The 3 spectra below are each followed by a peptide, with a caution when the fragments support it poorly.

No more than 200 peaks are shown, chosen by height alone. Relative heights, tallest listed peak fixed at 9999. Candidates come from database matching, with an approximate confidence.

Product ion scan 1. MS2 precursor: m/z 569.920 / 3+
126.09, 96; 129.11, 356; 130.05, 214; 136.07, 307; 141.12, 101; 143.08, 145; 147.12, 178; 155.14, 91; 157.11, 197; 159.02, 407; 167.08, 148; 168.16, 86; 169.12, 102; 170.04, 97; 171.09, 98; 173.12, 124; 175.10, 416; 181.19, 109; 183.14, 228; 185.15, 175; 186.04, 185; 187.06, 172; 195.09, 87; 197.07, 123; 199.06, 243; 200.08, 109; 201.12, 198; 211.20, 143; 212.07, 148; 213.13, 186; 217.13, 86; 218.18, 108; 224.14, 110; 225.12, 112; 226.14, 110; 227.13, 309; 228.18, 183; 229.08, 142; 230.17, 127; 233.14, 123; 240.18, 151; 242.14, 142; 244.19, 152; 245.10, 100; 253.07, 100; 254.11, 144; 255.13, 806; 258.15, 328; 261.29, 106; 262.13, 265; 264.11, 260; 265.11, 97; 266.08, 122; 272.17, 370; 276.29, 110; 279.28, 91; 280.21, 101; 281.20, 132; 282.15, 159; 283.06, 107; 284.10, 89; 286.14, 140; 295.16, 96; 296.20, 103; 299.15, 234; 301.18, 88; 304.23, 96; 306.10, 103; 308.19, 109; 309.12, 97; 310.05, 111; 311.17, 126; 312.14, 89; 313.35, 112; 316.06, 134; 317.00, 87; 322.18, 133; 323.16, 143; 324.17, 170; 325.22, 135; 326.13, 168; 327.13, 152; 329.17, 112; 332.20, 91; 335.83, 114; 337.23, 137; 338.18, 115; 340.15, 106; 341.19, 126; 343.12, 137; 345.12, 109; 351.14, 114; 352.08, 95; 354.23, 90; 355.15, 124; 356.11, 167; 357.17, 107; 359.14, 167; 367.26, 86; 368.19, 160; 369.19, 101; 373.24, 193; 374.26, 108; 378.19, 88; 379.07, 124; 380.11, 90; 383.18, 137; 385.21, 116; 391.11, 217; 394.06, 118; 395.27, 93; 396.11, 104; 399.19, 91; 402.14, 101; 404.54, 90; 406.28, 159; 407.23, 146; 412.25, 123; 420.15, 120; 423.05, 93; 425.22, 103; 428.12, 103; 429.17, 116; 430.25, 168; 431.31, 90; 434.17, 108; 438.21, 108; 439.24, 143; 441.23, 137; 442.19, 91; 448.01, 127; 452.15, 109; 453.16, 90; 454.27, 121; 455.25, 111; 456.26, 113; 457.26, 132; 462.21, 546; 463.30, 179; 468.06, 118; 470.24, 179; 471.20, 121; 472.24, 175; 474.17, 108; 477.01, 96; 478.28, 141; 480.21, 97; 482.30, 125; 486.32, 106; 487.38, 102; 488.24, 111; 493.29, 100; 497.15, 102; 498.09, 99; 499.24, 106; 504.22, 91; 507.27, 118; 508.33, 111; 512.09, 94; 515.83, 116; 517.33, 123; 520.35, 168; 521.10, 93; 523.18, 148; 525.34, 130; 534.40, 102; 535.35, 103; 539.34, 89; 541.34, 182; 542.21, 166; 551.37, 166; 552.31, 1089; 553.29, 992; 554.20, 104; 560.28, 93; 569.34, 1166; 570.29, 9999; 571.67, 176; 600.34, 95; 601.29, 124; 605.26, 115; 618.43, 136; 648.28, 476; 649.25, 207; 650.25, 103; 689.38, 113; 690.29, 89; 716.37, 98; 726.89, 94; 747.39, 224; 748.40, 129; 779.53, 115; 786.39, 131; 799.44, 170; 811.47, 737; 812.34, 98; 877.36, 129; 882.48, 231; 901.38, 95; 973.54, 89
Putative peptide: unassigned

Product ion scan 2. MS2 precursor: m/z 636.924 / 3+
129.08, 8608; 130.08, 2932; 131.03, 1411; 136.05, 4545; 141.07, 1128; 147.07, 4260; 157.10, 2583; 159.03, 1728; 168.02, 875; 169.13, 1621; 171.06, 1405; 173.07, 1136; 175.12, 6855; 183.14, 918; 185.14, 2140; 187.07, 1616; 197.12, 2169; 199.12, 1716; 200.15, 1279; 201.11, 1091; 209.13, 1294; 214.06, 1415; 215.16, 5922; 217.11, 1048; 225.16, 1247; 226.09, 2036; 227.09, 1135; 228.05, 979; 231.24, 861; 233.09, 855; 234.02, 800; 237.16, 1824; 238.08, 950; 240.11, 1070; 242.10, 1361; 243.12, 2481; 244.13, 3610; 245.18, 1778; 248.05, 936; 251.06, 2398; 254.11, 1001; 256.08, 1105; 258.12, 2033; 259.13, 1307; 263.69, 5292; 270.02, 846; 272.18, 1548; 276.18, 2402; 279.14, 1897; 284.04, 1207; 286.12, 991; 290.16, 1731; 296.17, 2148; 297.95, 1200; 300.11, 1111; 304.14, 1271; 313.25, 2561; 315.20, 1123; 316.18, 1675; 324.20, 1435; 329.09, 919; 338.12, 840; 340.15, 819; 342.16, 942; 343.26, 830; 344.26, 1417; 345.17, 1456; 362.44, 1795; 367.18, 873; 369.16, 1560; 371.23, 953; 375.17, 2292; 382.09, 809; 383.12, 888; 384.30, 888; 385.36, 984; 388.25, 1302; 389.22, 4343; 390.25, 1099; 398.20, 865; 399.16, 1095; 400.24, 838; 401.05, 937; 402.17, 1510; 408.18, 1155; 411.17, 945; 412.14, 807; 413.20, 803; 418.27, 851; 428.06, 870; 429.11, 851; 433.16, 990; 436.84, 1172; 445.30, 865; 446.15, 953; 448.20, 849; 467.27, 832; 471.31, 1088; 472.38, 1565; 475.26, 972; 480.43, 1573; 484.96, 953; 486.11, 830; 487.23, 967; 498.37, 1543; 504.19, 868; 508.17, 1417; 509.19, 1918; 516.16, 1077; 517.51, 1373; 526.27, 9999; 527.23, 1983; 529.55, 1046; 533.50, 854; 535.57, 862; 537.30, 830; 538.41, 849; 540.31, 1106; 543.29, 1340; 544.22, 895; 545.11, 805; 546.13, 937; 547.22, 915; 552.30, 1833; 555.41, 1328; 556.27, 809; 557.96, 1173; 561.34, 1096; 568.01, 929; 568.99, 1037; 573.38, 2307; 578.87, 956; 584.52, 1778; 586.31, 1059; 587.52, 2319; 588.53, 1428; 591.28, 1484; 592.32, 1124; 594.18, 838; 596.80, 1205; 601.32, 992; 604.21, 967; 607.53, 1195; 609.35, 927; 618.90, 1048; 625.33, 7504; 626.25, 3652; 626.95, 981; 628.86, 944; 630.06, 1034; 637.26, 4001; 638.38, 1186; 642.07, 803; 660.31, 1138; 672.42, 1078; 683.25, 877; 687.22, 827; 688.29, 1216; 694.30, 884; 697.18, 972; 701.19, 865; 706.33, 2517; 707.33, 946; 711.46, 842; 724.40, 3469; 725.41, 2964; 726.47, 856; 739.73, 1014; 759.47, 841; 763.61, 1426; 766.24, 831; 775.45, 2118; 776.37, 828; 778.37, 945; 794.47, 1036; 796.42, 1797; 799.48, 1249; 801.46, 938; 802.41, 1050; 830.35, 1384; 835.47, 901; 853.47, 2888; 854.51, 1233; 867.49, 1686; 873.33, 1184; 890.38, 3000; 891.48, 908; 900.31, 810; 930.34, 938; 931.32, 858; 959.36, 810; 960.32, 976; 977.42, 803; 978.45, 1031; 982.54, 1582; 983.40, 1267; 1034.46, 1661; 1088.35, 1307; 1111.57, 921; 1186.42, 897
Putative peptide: ELVSSSSSGSDS(+79.97)DSEVEK - fairly high, 95%
Modified residues: phosphorylation on S12
Annotation: 129.08 (y1-H2O), 147.07 (y1), 215.16 (a2), 243.12 (b2), 276.18 (y2), 342.16 (b3), 375.17 (y3), 389.22 (b8 2+), 504.19 (y4), 538.41 (y9 2+), 591.28 (y5), 706.33 (y6), 707.33 (y6 isotope), 873.33 (y7), 890.38 (y17 2+ or y8-H3PO4)

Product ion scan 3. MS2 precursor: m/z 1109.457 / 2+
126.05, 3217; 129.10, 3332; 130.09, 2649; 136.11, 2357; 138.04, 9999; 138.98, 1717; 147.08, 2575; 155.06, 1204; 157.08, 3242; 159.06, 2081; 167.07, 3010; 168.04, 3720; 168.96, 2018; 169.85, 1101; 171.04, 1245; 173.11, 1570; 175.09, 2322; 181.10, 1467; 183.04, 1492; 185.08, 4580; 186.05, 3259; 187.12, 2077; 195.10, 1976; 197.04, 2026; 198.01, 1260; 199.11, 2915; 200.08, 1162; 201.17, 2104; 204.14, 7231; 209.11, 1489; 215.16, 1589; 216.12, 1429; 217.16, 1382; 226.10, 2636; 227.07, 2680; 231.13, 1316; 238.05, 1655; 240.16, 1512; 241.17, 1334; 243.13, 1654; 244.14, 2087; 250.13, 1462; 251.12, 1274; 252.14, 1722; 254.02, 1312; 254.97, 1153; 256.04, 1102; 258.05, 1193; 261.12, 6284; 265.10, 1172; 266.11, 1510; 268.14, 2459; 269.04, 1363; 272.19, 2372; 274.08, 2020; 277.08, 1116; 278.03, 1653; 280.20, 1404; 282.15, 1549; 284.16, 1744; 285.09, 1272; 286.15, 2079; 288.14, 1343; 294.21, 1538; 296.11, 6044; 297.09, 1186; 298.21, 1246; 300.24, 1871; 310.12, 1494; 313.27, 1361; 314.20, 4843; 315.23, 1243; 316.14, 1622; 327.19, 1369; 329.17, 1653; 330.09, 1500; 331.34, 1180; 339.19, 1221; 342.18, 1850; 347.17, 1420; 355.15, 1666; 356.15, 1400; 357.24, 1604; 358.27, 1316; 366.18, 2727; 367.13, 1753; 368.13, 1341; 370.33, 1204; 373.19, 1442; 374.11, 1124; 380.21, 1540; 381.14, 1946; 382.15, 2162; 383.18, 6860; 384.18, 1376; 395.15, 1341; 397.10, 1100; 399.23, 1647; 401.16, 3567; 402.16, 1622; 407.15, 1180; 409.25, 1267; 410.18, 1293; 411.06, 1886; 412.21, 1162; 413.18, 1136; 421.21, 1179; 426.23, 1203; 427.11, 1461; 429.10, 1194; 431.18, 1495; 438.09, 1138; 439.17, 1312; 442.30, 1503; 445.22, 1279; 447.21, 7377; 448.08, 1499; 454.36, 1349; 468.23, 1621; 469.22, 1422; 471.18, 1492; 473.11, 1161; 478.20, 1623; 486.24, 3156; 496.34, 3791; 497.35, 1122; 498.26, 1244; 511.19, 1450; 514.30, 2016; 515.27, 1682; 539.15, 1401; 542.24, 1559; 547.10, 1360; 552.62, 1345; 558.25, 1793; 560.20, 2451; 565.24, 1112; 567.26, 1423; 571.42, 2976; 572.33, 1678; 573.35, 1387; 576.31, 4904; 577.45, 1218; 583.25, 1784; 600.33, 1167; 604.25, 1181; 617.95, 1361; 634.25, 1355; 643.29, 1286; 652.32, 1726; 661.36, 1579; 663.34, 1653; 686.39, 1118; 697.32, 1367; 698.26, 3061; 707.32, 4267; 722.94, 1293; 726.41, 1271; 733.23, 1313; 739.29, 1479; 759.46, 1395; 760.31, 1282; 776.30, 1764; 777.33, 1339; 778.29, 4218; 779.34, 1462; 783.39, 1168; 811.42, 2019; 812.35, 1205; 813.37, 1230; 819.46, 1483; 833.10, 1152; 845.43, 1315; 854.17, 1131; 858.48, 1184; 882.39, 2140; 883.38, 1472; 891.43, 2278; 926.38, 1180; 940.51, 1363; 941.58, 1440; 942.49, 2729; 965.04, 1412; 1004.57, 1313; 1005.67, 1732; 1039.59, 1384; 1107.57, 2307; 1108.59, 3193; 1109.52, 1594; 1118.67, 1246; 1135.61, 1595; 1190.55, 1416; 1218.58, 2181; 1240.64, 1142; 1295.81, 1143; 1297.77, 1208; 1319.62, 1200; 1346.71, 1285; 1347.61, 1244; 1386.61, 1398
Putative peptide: SPESLSS(+79.97)PAM(+15.99)EDLAMEWGGK - low, 55%; else SPESLS(+79.97)SPAM(+15.99)EDLAMEWGGK - low, 45%
These differ only in where the modification sits.
Annotation for the first candidate: 129.10 (y1-H2O), 147.08 (y1), 157.08 (a2), 159.06 (imm W), 167.07 (b2-H2O), 185.08 (b2), 204.14 (y2), 243.13 (y3-H2O), 244.14 (y3-NH3), 261.12 (y3), 286.15 (a3), 296.11 (b3-H2O), 314.20 (b3), 373.19 (a4), 383.18 (b4-H2O), 384.18 (b4-H2O isotope), 401.16 (b4), 447.21 (y4), 448.08 (y4 isotope), 486.24 (a5), 514.30 (b5), 576.31 (y5), 577.45 (y5 isotope), 583.25 (b6-H2O), 707.32 (y6), 778.29 (y7), 779.34 (y7 isotope), 891.43 (y8)

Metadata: Sample from Mus musculus. The mass spectrometer was Orbitrap Fusion Lumos. Expect fragment mass errors of up to 0.5 m/z.